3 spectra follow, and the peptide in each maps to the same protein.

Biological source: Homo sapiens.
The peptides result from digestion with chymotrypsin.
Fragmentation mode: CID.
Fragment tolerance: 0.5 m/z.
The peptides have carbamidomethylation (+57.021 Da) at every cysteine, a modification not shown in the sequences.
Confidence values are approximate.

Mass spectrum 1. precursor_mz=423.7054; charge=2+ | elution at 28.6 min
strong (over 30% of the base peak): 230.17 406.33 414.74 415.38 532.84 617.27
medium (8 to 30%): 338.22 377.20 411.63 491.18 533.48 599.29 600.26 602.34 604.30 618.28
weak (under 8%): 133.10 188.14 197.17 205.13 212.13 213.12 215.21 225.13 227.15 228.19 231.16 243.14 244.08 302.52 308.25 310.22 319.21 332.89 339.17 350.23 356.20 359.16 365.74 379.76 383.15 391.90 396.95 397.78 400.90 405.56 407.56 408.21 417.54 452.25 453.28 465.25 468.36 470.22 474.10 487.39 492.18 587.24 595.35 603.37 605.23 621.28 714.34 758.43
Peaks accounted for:
m/z 133.10: y1
m/z 212.13: y2-H2O
m/z 213.12: y2-NH3
m/z 215.21: a2
m/z 225.13: b2-H2O
m/z 230.17: y2
m/z 243.14: b2
m/z 338.22: b3-H2O
m/z 356.20: b3
m/z 359.16: y3-H2O
m/z 377.20: y3
m/z 414.74: p-H2O^2+
m/z 452.25: b4-H2O
m/z 470.22: b4
m/z 491.18: y4
m/z 492.18: y4 iso1
m/z 587.24: y5-NH3
m/z 599.29: b5-H2O
m/z 604.30: y5
m/z 605.23: y5 iso1
m/z 617.27: b5
m/z 618.28: b5 iso1
m/z 714.34: b6
Suggested sequence: EILNM(ox)PN
Est. probability: 0.99

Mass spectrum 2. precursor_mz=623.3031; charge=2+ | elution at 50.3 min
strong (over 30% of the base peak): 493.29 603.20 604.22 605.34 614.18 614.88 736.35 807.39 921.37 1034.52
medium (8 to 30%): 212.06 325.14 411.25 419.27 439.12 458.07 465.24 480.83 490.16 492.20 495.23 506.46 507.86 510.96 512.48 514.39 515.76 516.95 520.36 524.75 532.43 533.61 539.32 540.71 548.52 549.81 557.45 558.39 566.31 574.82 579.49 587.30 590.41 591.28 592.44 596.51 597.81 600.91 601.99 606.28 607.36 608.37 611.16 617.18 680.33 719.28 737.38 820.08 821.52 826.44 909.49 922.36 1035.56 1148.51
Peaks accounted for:
m/z 212.06: b2
m/z 325.14: b3
m/z 411.25: a4
m/z 439.12: b4
m/z 492.20: b5-H2O
m/z 493.29: y4
m/z 574.82: y10^2+
m/z 608.37: b6-NH3
m/z 614.18: p-H2O^2+
m/z 719.28: y6-NH3
m/z 736.35: y6
m/z 737.38: y6 iso1
m/z 807.39: y7
m/z 909.49: b8
m/z 921.37: y8
m/z 922.36: y8 iso1
m/z 1034.52: y9
m/z 1035.56: y9 iso1
m/z 1148.51: y10
Suggested sequence: PNLNADQRNGF
Est. probability: 0.99

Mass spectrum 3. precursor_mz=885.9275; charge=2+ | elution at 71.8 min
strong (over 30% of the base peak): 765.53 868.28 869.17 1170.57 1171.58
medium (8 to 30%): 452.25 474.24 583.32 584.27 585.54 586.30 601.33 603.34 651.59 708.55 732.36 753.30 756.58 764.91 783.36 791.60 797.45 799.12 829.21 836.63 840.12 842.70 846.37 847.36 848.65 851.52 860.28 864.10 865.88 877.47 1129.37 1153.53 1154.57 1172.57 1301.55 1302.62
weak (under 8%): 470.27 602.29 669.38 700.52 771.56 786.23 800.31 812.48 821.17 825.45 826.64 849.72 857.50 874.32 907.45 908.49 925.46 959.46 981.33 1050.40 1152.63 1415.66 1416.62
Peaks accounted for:
m/z 452.25: b4-H2O
m/z 470.27: b4
m/z 474.24: y4
m/z 583.32: b5-H2O
m/z 601.33: b5
m/z 602.29: b5 iso1
m/z 603.34: y5
m/z 651.59: y11^2+
m/z 708.55: y12^2+
m/z 732.36: y6
m/z 764.91: y13^2+
m/z 791.60: b13^2+
m/z 812.48: b7
m/z 846.37: y7
m/z 847.36: y7 iso1
m/z 848.65: b14^2+
m/z 907.45: b8-H2O
m/z 908.49: b8-NH3
m/z 925.46: b8
m/z 959.46: y8
m/z 1152.63: y10-H2O
m/z 1153.53: y10-NH3
m/z 1154.57: y10-NH3 iso1
m/z 1170.57: y10
m/z 1171.58: y10 iso1
m/z 1301.55: y11
m/z 1302.62: y11 iso1
m/z 1415.66: y12
Suggested sequence: EILNMPNLNEEQRNG
Est. probability: 0.99

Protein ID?
Immunoglobulin G-binding protein A (spa, P38507, Staphylococcus aureus).

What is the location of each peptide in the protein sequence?
PNLNADQRNGF (54-64), EILNMPN (110-116), EILNMPNLNEEQRNG (110-124).

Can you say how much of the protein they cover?
5% of the protein: 26 of 508 residues.